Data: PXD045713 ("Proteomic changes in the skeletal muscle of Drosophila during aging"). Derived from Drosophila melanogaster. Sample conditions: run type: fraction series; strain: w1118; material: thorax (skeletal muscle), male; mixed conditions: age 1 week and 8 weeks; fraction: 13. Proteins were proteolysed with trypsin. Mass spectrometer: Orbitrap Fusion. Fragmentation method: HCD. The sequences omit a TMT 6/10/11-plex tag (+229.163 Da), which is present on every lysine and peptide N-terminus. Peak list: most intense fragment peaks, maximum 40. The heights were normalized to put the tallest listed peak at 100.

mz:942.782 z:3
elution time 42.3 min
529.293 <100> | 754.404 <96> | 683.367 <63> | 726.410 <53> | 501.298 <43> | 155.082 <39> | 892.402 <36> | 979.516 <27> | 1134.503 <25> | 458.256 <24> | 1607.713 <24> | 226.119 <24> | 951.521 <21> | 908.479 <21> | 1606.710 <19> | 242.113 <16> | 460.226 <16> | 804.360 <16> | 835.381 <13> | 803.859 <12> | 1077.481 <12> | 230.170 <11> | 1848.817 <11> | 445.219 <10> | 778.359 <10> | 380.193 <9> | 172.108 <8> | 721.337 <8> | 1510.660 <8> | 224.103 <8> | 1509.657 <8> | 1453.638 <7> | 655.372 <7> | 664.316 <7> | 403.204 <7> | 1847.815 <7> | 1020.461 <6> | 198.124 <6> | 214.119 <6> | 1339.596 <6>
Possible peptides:
1. GGGGAPGAPGAPGSPGGGGFGGQGGGGGFGGGGGR, probability 99%
Elemental formula: C115[13C]4H177N40[15N]O40
Theoretical neutral mass: 2825.3181 Da
Explained intensity: 95%
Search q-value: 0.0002
Precursor neutral mass: 2825.324 Da
Stretches of unproven order: G1-G4, P6-G7, P9-G10, P12-S14, G16-F20, G28-F29, G31-R35
Interpreted peaks:
b5+ 529.293
b8+ 754.404
b7+ 683.367
a8+ 726.410
a5+ 501.298
int PG 155.082
y12+ 892.402
b11+ 979.516
y15+ 1134.503
b4+ 458.256
y21+ M+1 1607.713
int GAP 226.119
a11+ 951.521
b10+ 908.479
y21+ 1606.710
int PGS 242.113
y6+ 460.226
y21++ M+1 804.360
y11+ 835.381
y21++ 803.859
y14+ 1077.481
intact tag 230.170
y24+ M+1 1848.817
y10+ 778.359
int PGAPG 380.193
y9+ 721.337
y20+ M+1 1510.660
int PGS-H2O 224.103
y20+ 1509.657
a7+ 655.372
y8+ 664.316
y5+ 403.204
y24+ 1847.815
y13+ 1020.461